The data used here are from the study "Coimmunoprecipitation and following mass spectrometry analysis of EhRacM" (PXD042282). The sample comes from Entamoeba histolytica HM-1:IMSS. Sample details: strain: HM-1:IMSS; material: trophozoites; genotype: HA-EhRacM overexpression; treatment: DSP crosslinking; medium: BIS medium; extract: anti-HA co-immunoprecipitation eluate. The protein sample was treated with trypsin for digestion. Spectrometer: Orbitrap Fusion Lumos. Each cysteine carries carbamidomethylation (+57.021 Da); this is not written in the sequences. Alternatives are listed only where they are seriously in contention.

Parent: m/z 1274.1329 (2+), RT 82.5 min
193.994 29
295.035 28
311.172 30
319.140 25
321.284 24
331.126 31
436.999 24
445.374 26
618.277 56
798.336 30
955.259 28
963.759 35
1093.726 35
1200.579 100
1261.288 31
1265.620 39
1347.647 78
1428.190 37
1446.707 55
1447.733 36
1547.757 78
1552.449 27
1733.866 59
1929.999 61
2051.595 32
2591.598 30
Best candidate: ISSSENPVSVTVFPYEEVFTTSK
Probability correct: 90%
Modifications: none
Elemental formula: C115H175N25O40
Mass error: +3.3 ppm
Protein: Uncharacterized protein (EHI_007930, C4LYD0)
Taxon: Entamoeba histolytica
Neutral mass: 2546.251 Da
Order not fixed by the main ion series: I1-N6, P7-V8, S9-V10, P14-K23
Ions assigned:
311.172 → internal-NPV
331.126 → internal-SEN
618.277 → b6
1200.579 → y10
1265.620 → prec-17^2
1347.647 → y11
1446.707 → y12
1547.757 → y13
1733.866 → y15
1929.999 → y17